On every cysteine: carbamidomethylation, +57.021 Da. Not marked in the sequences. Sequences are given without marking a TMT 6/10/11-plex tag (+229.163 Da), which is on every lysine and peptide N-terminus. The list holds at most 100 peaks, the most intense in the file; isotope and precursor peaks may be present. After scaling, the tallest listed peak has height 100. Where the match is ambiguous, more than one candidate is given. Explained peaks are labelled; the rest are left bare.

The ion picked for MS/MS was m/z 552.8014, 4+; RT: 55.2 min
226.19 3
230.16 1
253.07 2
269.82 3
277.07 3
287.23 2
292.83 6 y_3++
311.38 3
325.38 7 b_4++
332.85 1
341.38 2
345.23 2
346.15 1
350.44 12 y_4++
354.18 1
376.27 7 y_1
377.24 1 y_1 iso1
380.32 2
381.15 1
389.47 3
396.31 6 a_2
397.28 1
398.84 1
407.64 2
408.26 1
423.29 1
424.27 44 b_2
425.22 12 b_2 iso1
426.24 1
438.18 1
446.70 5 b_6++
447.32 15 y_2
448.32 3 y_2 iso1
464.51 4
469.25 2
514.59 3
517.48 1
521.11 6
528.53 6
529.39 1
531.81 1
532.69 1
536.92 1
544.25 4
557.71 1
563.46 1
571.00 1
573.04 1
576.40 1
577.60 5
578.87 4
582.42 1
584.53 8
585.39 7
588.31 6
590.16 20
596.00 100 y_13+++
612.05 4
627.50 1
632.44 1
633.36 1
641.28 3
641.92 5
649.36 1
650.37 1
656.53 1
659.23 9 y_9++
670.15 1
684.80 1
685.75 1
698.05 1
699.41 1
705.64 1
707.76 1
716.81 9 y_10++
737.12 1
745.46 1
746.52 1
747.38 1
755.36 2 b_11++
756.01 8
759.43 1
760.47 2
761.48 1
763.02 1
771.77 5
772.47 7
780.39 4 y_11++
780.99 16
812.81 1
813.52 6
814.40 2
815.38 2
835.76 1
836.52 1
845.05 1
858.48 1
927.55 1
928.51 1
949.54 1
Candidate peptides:
1) GHPQQDYLIIDDHAK (prob. 99%)
Molecular formula: C93[13C]8H156N24[15N]2O29; Theoretical neutral mass: 2207.1741 Da; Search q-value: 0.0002; Taxon: Homo sapiens; Order taken from the database: G1-H2, P3-Q4, Y7-D11

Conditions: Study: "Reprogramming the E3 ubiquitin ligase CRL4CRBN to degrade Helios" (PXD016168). Sampled organism(s): Homo sapiens. Sample conditions: run type: fraction series; strain: Jurkat; material: cells; health: T-cell acute lymphoblastic leukemia cell line; time: 4 hours; tmt channels: vehicle (DMSO) x3, ALV1 1 µM, ALV2 1 µM; fraction: 7. The proteins had been digested by trypsin. Instrument: Orbitrap Fusion Lumos (fragmentation by CID). Fragment m/z values are accurate only to about 0.5.